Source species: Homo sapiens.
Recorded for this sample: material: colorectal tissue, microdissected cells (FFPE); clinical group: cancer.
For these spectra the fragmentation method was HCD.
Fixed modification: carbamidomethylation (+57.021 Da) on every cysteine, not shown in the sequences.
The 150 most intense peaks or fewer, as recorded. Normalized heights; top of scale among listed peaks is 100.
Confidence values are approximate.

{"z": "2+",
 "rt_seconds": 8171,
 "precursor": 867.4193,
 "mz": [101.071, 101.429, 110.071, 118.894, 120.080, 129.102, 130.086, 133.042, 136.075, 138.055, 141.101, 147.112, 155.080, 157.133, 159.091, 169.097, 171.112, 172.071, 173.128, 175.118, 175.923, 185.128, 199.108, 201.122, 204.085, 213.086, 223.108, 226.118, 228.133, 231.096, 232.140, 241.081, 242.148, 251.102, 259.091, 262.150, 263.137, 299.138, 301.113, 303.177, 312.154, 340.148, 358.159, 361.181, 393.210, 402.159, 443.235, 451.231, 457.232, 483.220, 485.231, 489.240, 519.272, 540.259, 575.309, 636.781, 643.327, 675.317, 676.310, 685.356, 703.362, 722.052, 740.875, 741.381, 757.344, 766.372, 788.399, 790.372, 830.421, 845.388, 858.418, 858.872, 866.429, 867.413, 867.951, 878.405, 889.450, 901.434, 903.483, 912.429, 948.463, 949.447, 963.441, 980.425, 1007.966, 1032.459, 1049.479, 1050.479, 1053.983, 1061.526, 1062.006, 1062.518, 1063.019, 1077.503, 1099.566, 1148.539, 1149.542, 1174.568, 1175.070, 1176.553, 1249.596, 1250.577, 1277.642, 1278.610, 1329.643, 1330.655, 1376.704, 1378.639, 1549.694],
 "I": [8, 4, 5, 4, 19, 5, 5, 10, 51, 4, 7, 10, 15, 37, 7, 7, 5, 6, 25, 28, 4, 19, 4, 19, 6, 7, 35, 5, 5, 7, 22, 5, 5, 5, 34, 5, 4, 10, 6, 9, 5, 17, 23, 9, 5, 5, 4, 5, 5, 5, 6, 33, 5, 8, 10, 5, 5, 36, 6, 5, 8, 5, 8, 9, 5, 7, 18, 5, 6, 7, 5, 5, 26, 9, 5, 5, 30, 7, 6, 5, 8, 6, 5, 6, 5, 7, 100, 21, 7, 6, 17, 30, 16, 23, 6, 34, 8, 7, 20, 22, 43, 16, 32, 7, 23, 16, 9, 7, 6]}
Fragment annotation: [(175.118, "y1 +R"), (232.140, "y2 +G"), (361.181, "y3 +E"), (489.240, "y4 +Q"), (675.317, "y5 +W"), (788.399, "y6 +L"), (889.450, "y7 +T"), (1049.479, "y8 +C"), (1148.539, "y9 +V"), (1249.596, "y10 +T"), (1378.639, "y11 +E"), (1549.694, "y13 +GN"), (185.128, "b2 +AI"), (242.148, "b3 +G"), (485.231, "b5 +NE"), (685.356, "b7 +TV"), (845.388, "b8 +C"), (1032.459, "y8-NH3"), (157.133, "a2"), (858.418, "precursor-H2O 2+"), (867.413, "precursor 2+"), (301.113, "int GNE"), (402.159, "int GNET"), (101.071, "imm. Q"), (133.042, "imm. C(cam)"), (159.091, "imm. W"), (1050.479, "y8 isotope"), (1149.542, "y9 isotope")]
Best hit: AIGNETVCTLWQEGR (0.50); alternatively ALGNETVCTLWQEGR (0.50)
Neutral mass: 1732.824 Da